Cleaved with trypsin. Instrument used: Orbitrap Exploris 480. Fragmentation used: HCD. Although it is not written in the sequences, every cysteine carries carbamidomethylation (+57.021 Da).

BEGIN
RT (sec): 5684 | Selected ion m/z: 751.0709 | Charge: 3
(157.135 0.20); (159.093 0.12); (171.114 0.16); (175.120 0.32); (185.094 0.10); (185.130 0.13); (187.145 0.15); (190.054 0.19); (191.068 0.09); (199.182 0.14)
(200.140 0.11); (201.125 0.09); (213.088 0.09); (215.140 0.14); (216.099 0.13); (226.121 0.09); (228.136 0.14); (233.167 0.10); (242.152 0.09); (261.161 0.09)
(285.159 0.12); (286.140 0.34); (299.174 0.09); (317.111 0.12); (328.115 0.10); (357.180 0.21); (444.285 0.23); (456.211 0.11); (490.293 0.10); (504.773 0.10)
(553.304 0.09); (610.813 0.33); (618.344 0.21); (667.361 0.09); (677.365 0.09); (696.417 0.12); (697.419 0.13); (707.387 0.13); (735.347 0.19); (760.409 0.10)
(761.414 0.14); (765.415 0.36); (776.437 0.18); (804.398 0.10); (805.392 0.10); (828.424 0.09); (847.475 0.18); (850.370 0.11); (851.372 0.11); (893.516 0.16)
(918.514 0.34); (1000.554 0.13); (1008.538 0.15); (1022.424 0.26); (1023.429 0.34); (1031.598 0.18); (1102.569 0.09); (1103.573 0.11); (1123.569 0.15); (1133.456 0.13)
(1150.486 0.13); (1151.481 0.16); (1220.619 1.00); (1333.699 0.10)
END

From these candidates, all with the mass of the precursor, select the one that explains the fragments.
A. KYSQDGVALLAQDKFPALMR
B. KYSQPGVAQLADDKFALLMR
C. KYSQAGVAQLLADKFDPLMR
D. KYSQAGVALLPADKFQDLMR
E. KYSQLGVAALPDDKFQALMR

The answer is E. Matching b and y ions: 2 for A, 2 for B, 1 for C, 8 for D and 16 for E.

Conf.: 99%
What each peak is:
ion	m/z
y1	175.120
int. GVA	228.136
int. VAA	242.152
int. QLG	299.174
int. PDD	328.115
int. PDDK	456.211
y8^2+	504.773
y10^2+	610.813
y5	618.344
y11^2+	667.361
b6	677.365
y6	765.415
b7	776.437
b8	847.475
y7	893.516
b9	918.514
y8	1008.538
b10	1031.598
y9	1123.569
y10	1220.619
y11	1333.699